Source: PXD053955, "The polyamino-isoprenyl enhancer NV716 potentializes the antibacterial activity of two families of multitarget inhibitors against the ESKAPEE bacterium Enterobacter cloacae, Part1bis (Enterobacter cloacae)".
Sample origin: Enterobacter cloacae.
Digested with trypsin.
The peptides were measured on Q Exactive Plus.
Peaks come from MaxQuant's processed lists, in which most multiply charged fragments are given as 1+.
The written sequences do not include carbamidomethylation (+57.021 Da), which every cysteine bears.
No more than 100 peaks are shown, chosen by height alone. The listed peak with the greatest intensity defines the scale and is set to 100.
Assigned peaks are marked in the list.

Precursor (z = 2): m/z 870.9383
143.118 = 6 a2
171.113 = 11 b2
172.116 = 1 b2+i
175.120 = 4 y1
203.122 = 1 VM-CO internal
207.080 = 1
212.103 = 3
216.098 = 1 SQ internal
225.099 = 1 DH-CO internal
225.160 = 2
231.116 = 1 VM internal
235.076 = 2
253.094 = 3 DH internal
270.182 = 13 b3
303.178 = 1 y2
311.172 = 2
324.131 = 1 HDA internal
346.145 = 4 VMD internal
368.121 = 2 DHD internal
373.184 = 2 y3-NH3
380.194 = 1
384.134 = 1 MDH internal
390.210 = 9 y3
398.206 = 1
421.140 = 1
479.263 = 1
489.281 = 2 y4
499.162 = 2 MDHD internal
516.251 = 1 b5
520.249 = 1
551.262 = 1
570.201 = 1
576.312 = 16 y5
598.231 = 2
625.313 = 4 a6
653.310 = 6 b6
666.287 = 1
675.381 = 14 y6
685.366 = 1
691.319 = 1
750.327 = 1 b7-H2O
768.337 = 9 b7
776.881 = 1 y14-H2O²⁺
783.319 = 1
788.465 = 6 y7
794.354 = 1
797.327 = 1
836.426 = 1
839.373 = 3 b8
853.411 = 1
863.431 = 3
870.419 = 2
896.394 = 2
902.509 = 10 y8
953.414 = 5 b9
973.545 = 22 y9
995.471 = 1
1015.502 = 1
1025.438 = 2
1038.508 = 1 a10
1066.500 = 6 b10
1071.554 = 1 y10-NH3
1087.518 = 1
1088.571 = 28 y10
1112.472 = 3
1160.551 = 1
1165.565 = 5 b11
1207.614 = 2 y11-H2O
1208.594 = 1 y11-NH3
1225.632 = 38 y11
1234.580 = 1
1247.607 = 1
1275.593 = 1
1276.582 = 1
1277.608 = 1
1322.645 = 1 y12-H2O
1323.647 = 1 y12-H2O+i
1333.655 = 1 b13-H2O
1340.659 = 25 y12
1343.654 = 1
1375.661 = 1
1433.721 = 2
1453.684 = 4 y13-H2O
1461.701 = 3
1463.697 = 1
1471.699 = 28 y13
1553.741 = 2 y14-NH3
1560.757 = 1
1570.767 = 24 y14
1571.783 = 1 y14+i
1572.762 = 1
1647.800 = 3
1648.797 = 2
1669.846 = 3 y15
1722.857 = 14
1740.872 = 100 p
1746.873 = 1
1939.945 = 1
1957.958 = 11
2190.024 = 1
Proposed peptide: AVVMDHDANIVSVSQR
Estimated confidence: 99%
Chemical formula: C72H121N23O25S
Monoisotopic mass: 1739.8625 Da
Explained intensity: 83%
Bond coverage: 15 of 15
Observed mass: 1739.862 Da